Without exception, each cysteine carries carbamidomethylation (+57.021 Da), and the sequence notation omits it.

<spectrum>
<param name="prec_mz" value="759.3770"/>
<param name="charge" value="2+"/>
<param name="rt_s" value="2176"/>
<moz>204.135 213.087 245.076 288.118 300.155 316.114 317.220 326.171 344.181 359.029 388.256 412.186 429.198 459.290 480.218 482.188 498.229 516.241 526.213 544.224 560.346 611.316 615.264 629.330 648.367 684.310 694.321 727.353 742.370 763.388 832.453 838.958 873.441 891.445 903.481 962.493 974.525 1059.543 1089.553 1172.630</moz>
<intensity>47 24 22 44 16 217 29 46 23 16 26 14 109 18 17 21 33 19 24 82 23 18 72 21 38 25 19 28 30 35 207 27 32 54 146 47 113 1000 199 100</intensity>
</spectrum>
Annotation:
- b3, 316.11
- y9, 832.45
- y12, 1089.55
- y10, 903.48
- y11, 974.53
- b4, 429.20
- b5, 544.22
- b6, 615.26
- y2, 204.14
- a3, 288.12
- y3, 317.22
- y4, 388.26
- b5-H2O, 526.21
- y6, 560.35
- b2, 245.08
- y5, 459.29
- int. DAL, 300.16
Best candidate: [+27.9949]-TDALDAAGNTTAAIGK [85%]; something else [15%]
Formula: C62H104N18O26
Theoretical neutral mass: 1516.7369 Da
Precursor mass error: +1.7 ppm
Explained intensity: 45%
Neutral mass: 1516.739 Da

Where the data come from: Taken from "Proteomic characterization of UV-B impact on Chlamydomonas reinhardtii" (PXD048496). Derived from Chlamydomonas reinhardtii. Protease used: trypsin. Measurements were performed with Q Exactive HF as the instrument.